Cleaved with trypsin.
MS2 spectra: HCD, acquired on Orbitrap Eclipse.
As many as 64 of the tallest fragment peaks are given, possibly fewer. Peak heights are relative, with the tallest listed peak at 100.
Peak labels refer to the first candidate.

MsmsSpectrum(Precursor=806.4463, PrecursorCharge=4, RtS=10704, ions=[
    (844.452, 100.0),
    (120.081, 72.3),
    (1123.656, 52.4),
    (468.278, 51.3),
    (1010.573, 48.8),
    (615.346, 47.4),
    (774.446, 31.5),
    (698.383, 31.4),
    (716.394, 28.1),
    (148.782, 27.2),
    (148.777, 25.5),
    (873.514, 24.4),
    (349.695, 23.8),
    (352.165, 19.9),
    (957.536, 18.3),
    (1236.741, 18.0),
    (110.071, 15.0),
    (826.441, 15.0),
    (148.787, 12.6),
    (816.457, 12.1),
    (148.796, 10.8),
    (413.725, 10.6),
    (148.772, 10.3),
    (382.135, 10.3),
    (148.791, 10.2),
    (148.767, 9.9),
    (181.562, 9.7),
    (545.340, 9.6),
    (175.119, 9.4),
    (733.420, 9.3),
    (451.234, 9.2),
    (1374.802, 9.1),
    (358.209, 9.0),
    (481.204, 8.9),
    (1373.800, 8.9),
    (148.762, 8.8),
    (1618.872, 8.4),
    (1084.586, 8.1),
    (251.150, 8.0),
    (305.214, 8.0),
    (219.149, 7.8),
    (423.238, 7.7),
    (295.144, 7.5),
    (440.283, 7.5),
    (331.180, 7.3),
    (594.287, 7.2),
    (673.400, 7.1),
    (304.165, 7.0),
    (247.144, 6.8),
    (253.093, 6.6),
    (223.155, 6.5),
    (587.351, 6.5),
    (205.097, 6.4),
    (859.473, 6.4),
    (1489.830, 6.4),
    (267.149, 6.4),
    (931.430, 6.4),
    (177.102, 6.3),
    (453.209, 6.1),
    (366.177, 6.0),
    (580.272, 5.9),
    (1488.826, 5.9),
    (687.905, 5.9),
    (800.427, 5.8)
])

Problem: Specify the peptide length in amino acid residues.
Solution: Number of residues: 25.

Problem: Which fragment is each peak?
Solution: 844.452 = b(4); 120.081 = imm F; 1123.656 = y(10); 468.278 = b(1); 1010.573 = y(9); 615.346 = b(2); 774.446 = y(7); 698.383 = b(3)-H2O; 716.394 = b(3); 873.514 = y(8); 352.165 = int(GFF); 957.536 = b(5); 1236.741 = y(11); 110.071 = imm H; 826.441 = b(4)-H2O; 816.457 = a(4); 382.135 = int(EDH); 545.340 = y(5); 175.119 = y(1); 451.234 = int(VGFF); 1374.802 = y(12) M+1; 358.209 = y(3)-NH3; 481.204 = int(VEDH); 1373.800 = y(12); 251.150 = int(HI); 305.214 = whole tag; 219.149 = int(FV-CO); 295.144 = int(FF); 440.283 = a(1); 673.400 = y(6); 304.165 = int(VGF); 247.144 = int(FV); 253.093 = int(DH); 223.155 = int(HI-CO); 587.351 = a(2); 205.097 = int(GF); 1489.830 = y(13) M+1; 267.149 = int(FF-CO); 177.102 = int(GF-CO); 366.177 = int(DHI); 1488.826 = y(13); 800.427 = y(14)-H2O++

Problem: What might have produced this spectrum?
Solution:
* [TMTpro]-YFTQIVGFFVVEDHILHVTQGLVTR (prob. 99%)

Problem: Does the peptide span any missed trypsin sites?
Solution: No missed cleavages.